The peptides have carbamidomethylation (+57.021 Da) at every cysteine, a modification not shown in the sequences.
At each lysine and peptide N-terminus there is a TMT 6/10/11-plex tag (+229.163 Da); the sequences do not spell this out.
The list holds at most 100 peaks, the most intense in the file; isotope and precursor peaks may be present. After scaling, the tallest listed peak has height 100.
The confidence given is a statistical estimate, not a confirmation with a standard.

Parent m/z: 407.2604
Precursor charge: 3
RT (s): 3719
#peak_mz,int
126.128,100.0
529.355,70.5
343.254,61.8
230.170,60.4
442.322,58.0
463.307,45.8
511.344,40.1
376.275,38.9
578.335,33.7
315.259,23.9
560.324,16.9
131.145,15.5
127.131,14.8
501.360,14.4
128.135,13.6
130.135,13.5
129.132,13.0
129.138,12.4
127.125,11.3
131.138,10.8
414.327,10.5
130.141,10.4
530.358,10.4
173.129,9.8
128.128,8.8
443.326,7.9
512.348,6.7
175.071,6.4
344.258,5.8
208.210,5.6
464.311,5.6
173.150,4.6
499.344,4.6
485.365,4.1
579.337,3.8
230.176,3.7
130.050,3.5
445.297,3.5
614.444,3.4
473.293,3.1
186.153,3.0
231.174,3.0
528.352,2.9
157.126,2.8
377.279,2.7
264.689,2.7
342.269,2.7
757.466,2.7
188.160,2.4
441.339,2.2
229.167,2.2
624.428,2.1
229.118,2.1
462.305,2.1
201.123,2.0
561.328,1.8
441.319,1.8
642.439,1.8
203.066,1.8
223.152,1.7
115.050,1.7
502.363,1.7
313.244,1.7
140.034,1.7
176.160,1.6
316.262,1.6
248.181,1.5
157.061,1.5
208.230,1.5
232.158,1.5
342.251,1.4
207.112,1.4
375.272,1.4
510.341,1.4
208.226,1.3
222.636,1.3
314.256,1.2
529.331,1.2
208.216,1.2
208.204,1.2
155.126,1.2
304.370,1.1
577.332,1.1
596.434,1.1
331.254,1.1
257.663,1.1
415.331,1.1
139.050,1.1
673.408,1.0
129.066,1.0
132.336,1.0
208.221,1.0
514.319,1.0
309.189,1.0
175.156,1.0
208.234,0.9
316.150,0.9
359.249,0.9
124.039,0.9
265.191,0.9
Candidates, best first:
* LVSIDSK	0.99
Modified residues: only the fixed ones | Monoisotopic mass: 1218.7589 Da | Explained intensity: 89% | Backbone bonds with an ion: 6 of 6 | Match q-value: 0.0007
Annotation: {"376.28": "y1", "463.31": "y2", "232.16": "y2(2+)", "578.34": "y3", "343.25": "b1", "442.32": "b2", "529.36": "b3", "642.44": "b4", "757.47": "b5", "359.25": "y1-NH3", "445.30": "y2-H2O", "223.15": "y2-H2O(2+)", "560.32": "y3-H2O", "673.41": "y4-H2O", "511.34": "b3-H2O", "624.43": "b4-H2O", "315.26": "a1", "414.33": "a2", "501.36": "a3", "614.44": "a4", "173.13": "int(SI-CO)", "175.07": "int(DS-CO)", "201.12": "int(SI)", "203.07": "int(DS)", "229.12": "int(ID)", "316.15": "int(SID)", "230.17": "whole tag", "126.13": "reporter", "127.13": "reporter", "127.13": "reporter", "128.13": "reporter", "128.14": "reporter", "129.13": "reporter", "129.14": "reporter", "130.14": "reporter", "130.14": "reporter", "131.14": "reporter", "131.15": "reporter", "231.17": "whole tag iso1", "316.26": "a1 iso1", "344.26": "b1 iso1", "377.28": "y1 iso1", "415.33": "a2 iso1", "443.33": "b2 iso1", "464.31": "y2 iso1", "502.36": "a3 iso1", "512.35": "b3-H2O iso1", "530.36": "b3 iso1", "561.33": "y3-H2O iso1", "579.34": "y3 iso1"}

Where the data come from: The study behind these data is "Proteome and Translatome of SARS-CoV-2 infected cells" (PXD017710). Biological source: Homo sapiens. Sample conditions: run type: fraction series; material: cells; fraction: 5. Digest: trypsin. Peptides were fragmented with HCD and the spectra were recorded on Q Exactive HF.